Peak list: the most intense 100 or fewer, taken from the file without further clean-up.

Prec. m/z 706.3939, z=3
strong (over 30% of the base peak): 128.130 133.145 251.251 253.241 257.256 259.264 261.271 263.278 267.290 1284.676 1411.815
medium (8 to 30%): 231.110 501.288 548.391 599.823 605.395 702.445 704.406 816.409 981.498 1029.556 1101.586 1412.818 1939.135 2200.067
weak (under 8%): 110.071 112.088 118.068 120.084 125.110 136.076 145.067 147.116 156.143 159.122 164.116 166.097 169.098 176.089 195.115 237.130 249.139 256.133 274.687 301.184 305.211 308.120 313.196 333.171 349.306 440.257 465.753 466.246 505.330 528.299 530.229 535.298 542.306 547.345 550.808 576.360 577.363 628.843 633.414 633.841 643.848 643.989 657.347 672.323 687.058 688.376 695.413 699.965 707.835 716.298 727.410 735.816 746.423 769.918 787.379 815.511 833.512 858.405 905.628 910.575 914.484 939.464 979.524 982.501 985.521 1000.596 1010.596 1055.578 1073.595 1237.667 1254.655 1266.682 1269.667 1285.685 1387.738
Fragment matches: 274.687 -> y2^2+; 605.395 -> y3; 702.445 -> y4; 704.406 -> b3; 465.753 -> b5^2+; 1029.556 -> b6; 550.808 -> b7^2+; 1284.676 -> b9; 816.409 -> b4-17; 1266.682 -> b9-18; 633.841 -> b9-18^2+; 112.088 -> imm R-17; 128.130 -> tag reporter; 133.145 -> tag reporter; 1285.685 -> b9 13C
Match: [TMTpro]-RQDEPVAPSMPGPK[TMTpro]
Posterior probability: 90%
Formula: C80[13C]14H155N21[15N]4O27S; Calculated monoisotopic mass: 2116.1596 Da; Error: +0.1 ppm; Matched intensity: 21%; Residues the ladder does not order: R1-D3, E4-P5, P8-S9, P13-K14

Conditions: Sample: Cricetulus griseus. Recorded for this sample: run type: fraction series; strain: CHO-K1 GS; material: cells; extract: tryptic peptides, high pH reversed-phase fraction; fraction: fraction 3. The sample was digested using trypsin. The spectra were recorded on timsTOF Pro.